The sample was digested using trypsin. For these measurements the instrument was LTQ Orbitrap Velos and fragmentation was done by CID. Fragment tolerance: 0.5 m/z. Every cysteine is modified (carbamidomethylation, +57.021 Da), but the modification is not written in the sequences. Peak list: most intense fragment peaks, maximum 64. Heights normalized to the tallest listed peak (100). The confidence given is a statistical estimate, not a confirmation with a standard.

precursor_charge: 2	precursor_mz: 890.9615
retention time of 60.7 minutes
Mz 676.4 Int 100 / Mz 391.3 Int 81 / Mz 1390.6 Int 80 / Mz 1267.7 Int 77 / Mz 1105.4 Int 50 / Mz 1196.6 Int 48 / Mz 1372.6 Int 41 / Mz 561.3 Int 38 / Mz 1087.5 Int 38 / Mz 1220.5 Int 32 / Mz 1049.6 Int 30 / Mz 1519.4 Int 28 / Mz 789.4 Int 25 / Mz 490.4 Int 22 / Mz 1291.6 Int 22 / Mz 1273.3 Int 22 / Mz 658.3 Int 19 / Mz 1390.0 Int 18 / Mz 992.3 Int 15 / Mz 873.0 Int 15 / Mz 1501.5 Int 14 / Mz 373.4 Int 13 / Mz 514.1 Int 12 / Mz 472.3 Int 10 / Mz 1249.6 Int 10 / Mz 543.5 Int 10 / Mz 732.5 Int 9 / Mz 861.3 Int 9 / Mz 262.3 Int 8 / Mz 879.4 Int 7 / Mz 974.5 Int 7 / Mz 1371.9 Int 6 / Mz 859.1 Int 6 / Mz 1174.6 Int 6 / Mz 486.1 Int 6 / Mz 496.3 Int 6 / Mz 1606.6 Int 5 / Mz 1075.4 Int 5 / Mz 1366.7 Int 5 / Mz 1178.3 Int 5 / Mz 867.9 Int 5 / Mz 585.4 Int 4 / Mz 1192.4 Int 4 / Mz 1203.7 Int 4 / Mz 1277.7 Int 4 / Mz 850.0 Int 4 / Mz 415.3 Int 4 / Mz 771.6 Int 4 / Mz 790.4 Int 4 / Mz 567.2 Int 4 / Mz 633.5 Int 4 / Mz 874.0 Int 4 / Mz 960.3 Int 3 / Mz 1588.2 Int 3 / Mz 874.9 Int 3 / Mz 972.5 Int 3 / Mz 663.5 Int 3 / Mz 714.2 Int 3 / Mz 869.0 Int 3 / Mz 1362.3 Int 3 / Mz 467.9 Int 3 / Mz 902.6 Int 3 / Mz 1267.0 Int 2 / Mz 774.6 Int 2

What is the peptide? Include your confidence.
VVDTVAFM[Oxidation]LIDAVESR 99%

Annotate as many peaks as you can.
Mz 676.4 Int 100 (y6+) / Mz 391.3 Int 81 (y3+) / Mz 1390.6 Int 80 (b13+) / Mz 1267.7 Int 77 (y11+) / Mz 1105.4 Int 50 (b10+) / Mz 1196.6 Int 48 (y10+) / Mz 1372.6 Int 41 (none) / Mz 561.3 Int 38 (y5+) / Mz 1087.5 Int 38 (b10-H2O+) / Mz 1220.5 Int 32 (b11+) / Mz 1049.6 Int 30 (y9+) / Mz 1519.4 Int 28 (none) / Mz 789.4 Int 25 (y7+) / Mz 490.4 Int 22 (y4+) / Mz 1291.6 Int 22 (b12+) / Mz 1273.3 Int 22 (none) / Mz 658.3 Int 19 (y6-H2O+) / Mz 1390.0 Int 18 (none) / Mz 992.3 Int 15 (b9+) / Mz 873.0 Int 15 (none) / Mz 1501.5 Int 14 (none) / Mz 373.4 Int 13 (y3-H2O+) / Mz 514.1 Int 12 (b5+) / Mz 472.3 Int 10 (y4-H2O+) / Mz 1249.6 Int 10 (y11-H2O+) / Mz 543.5 Int 10 (y5-H2O+) / Mz 732.5 Int 9 (b7+) / Mz 861.3 Int 9 (b8-H2O+) / Mz 262.3 Int 8 (y2+) / Mz 879.4 Int 7 (b8+) / Mz 974.5 Int 7 (b9-H2O+) / Mz 1371.9 Int 6 (none) / Mz 859.1 Int 6 (none) / Mz 1174.6 Int 6 (none) / Mz 486.1 Int 6 (none) / Mz 496.3 Int 6 (b5-H2O+) / Mz 1606.6 Int 5 (none) / Mz 1075.4 Int 5 (none) / Mz 1366.7 Int 5 (y12+) / Mz 1178.3 Int 5 (none) / Mz 867.9 Int 5 (none) / Mz 585.4 Int 4 (b6+) / Mz 1192.4 Int 4 (none) / Mz 1203.7 Int 4 (none) / Mz 1277.7 Int 4 (none) / Mz 850.0 Int 4 (none) / Mz 415.3 Int 4 (b4+) / Mz 771.6 Int 4 (none) / Mz 790.4 Int 4 (y7+ isotope) / Mz 567.2 Int 4 (b6-H2O+) / Mz 633.5 Int 4 (none) / Mz 874.0 Int 4 (none) / Mz 960.3 Int 3 (none) / Mz 1588.2 Int 3 (none) / Mz 874.9 Int 3 (none) / Mz 972.5 Int 3 (none) / Mz 663.5 Int 3 (none) / Mz 714.2 Int 3 (none) / Mz 869.0 Int 3 (none) / Mz 1362.3 Int 3 (none) / Mz 467.9 Int 3 (none) / Mz 902.6 Int 3 (y8+) / Mz 1267.0 Int 2 (none) / Mz 774.6 Int 2 (none)